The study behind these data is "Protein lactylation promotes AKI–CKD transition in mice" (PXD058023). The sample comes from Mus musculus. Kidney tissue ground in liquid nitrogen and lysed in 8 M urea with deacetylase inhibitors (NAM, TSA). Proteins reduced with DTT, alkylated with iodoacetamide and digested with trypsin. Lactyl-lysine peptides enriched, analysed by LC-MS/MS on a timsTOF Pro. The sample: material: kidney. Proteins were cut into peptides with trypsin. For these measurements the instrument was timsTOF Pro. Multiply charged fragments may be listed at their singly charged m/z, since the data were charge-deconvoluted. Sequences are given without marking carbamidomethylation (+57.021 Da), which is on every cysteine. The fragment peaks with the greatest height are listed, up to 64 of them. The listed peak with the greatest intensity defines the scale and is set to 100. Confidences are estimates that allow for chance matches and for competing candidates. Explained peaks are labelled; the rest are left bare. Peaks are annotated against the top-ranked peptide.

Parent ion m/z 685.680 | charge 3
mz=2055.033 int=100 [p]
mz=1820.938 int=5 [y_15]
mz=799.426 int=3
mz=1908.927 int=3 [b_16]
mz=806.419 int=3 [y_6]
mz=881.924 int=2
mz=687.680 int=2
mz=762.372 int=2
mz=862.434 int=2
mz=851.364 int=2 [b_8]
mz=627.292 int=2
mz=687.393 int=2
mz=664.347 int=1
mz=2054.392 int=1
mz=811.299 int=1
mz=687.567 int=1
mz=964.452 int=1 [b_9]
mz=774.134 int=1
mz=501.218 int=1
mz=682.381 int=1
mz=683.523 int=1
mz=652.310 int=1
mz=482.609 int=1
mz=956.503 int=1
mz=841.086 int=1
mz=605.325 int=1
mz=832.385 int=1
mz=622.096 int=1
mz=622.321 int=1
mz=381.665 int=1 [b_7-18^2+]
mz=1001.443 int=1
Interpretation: SFSHSFSALAK(+86.04)FHEVFK
Conf.: uncertain
Measured neutral mass: 2054.018 Da